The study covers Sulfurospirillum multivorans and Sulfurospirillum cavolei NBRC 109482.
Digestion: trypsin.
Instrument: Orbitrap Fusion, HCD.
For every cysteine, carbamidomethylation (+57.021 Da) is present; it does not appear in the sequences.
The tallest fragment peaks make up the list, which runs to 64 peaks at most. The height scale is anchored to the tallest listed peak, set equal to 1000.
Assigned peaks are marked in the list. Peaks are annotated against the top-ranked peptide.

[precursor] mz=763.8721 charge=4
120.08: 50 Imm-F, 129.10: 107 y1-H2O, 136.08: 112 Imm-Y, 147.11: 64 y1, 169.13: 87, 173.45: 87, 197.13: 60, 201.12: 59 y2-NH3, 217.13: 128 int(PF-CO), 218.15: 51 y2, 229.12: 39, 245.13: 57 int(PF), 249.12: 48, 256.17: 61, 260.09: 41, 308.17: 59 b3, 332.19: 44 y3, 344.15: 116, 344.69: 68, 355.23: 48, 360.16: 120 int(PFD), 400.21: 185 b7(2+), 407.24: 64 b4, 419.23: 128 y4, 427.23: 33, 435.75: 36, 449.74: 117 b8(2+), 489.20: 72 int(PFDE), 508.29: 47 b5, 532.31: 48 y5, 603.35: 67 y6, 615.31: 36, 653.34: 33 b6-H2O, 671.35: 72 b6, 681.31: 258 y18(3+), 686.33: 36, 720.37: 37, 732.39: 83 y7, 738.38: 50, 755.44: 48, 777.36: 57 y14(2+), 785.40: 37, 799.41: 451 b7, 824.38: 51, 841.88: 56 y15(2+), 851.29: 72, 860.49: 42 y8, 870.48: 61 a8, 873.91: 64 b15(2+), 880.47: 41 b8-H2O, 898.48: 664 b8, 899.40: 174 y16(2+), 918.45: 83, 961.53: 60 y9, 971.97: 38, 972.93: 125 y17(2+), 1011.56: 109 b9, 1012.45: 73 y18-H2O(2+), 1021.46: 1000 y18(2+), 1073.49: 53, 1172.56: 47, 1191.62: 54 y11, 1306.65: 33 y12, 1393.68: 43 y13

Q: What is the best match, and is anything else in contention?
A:
1. LGHVTYQVIPFDECSDTETKEALSNAK: 99%

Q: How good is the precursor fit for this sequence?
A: The deviation from the calculated m/z of 763.8697 is +3.2 ppm.

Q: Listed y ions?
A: y1, y2, y3, y4, y5, y6, y7, y8, y9, y11, y12, y13, y14, y15, y16, y17 and y18.